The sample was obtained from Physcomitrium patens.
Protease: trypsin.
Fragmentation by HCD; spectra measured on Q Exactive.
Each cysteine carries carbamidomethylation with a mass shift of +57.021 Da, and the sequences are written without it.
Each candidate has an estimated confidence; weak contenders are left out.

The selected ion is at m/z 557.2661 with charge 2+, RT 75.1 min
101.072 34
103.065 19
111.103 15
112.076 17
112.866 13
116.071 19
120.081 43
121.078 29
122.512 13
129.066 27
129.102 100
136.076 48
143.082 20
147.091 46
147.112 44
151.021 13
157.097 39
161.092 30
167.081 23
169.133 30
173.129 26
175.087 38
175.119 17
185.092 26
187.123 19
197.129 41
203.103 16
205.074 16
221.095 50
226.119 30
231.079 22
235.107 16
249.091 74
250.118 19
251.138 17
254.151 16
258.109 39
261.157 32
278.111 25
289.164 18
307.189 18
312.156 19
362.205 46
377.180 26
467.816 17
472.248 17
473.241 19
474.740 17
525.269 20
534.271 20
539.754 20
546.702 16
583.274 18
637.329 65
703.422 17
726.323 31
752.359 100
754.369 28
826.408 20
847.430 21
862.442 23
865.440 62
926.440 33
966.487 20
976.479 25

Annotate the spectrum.
147.112 (y1+ +K) | 261.157 (y2+ +N) | 362.205 (y3+ +T) | 637.329 (y5+ +FQ) | 752.359 (y6+ +D) | 865.440 (y7+ +L) | 966.487 (y8+ +T) | 249.091 (b2+ +M(ox)T) | 129.102 (y1-H2O+) | 472.248 (y4-H2O+) | 473.241 (y4-NH3+) | 847.430 (y7-H2O+) | 474.740 (y8-H2O++) | 185.092 (b2-CH4SO+) | 231.079 (b2-H2O+) | 221.095 (a2+) | 525.269 (parent-CH4SO++) | 377.180 (int FQT) | 101.072 (Q immonium) | 120.081 (F immonium)

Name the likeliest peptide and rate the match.
M(ox)TLDFQTNK
Confidence: 0.99

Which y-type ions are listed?
y1, y2, y3, y5, y6, y7 and y8.